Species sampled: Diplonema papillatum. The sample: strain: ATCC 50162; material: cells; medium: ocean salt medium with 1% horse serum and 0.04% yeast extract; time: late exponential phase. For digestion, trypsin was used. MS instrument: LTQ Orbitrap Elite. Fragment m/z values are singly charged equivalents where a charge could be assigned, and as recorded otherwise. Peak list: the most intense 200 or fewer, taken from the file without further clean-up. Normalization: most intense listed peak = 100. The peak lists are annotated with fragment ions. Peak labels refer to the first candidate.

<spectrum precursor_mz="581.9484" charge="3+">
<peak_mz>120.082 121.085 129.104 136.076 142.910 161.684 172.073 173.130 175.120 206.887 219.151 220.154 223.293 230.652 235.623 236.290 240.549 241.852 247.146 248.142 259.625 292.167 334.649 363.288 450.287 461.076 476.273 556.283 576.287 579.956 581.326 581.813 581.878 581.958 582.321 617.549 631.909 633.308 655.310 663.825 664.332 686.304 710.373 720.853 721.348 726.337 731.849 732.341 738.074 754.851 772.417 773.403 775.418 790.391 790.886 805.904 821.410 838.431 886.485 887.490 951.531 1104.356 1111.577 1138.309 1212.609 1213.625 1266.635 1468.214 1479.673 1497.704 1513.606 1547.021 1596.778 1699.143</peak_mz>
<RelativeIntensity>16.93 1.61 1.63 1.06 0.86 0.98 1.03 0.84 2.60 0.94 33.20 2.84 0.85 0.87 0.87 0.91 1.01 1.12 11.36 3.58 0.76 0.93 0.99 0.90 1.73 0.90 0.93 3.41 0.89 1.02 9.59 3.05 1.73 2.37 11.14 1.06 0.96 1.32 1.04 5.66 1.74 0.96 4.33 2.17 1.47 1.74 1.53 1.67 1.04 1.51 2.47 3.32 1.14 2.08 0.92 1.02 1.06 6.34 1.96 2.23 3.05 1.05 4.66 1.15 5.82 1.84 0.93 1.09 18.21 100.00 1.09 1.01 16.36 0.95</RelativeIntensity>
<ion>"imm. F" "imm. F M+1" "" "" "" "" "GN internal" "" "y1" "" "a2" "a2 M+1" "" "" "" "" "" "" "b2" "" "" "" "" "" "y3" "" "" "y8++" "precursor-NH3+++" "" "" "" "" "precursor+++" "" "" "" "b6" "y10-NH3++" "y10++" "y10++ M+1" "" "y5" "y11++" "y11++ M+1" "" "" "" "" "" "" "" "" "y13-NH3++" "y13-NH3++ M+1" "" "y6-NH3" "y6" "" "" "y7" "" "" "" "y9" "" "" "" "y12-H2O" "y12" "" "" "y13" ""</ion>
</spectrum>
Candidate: FVGNNTC[+57.0215]IQEMFKR - 99%
Mods: carbamidomethylation on C7
Monoisotopic mass: 1742.8232 Da
Precursor error: +0.1 ppm
Matched intensity: 75%
From protein: Tubulin beta chain (Btub, D9YM19)
Location: 360-373
Observed mass: 1742.823 Da
Residues the ladder does not order: E10-M11, F12-K13